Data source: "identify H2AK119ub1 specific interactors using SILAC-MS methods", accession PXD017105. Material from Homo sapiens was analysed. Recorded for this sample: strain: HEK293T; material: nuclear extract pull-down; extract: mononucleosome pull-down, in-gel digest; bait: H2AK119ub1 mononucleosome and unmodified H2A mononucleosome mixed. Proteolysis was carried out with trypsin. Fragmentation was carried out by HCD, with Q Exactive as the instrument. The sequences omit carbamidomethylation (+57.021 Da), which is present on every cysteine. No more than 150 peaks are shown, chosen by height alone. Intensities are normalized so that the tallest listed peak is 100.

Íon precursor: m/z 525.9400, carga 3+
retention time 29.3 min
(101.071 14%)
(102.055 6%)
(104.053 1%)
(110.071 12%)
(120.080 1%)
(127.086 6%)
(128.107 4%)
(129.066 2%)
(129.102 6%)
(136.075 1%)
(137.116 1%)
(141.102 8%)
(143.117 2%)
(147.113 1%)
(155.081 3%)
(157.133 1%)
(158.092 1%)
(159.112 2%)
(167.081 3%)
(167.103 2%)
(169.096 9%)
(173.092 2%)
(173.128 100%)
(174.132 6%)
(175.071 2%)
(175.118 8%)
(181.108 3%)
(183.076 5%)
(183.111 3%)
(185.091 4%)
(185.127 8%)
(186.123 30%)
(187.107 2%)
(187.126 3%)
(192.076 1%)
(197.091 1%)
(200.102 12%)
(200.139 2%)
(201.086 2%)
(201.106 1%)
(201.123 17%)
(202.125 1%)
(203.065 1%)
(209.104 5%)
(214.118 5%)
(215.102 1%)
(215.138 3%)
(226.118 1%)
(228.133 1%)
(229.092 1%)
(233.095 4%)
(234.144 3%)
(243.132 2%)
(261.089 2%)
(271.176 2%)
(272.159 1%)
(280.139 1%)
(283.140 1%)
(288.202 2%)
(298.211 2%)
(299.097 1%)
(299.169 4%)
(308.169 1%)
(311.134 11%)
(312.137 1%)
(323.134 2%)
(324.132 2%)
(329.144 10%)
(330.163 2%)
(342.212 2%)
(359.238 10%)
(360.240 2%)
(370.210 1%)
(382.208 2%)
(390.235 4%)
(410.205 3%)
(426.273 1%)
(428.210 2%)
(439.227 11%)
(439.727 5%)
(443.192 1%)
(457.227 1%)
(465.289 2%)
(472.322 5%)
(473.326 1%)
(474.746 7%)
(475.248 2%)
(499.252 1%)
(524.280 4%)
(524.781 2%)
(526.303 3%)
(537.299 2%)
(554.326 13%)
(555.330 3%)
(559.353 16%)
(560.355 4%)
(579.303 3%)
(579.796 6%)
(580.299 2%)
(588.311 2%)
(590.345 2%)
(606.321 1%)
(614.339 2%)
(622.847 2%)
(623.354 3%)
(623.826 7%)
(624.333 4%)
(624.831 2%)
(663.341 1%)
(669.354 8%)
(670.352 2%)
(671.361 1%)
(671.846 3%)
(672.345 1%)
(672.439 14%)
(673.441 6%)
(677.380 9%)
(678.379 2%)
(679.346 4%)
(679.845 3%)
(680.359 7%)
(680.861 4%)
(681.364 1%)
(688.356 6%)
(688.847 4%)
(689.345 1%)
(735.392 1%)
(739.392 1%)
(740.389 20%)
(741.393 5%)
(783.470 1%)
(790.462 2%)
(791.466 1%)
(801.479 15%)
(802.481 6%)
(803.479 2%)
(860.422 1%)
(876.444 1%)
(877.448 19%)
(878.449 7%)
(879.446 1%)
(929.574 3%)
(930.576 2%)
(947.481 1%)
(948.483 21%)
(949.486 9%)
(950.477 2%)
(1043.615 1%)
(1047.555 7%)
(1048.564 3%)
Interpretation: SLEAQVAHADQQLR[Label:13C(6)15N(4)] (confident)
Formula: C59[13C]6H108N18[15N]4O23 | Monoisotopic mass: 1574.8040 Da | Intensity explained: 60% | Cleavages seen: 12 of 13 | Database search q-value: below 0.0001 | Taxon: Homo sapiens | Observed mass: 1574.798 Da
Peak assignments:
immonium Q 101.071
immonium E 102.055
immonium H 110.071
internal EA-CO 173.092
a2 173.128
a2 iso1 174.132
internal AH-CO 181.108
internal EA-H2O 183.076
b2-H2O 183.111
y1 185.127
internal AQ 200.102
internal QV-CO 200.139
internal EA 201.086
internal AQ iso1 201.106
b2 201.123
b2 iso1 202.125
internal AH 209.104
internal LE-CO 215.138
internal QV 228.133
internal LE 243.132
internal AHA 280.139
y2 298.211
internal AQV 299.169
internal VAH 308.169
internal EAQ-H2O 311.134
internal EAQ-H2O iso1 312.137
internal EAQ 329.144
b3 330.163
internal QQL 370.210
b8-NH3++ 410.205
y3 426.273
internal EAQV 428.210
y7++ 439.227
y7++ iso1 439.727
y8++ 474.746
y8++ iso1 475.248
y9++ 524.280
y9++ iso1 524.781
y4-NH3 537.299
y4 554.326
y4 iso1 555.330
y10-H2O++ 579.303
y10-NH3++ 579.796
y10-NH3++ iso1 580.299
y10++ 588.311
y11++ 623.826
y11++ iso1 624.333
y11++ iso2 624.831
y5 669.354
y5 iso1 670.352
y5 iso2 671.361
y12-H2O++ 679.346
y12-H2O++ iso1 679.845
y12++ 688.356
y6 740.389
y6 iso1 741.393
y7-NH3 860.422
y7 877.448
y7 iso1 878.449
y7 iso2 879.446
y8 948.483
y8 iso1 949.486
y9 1047.555
y9 iso1 1048.564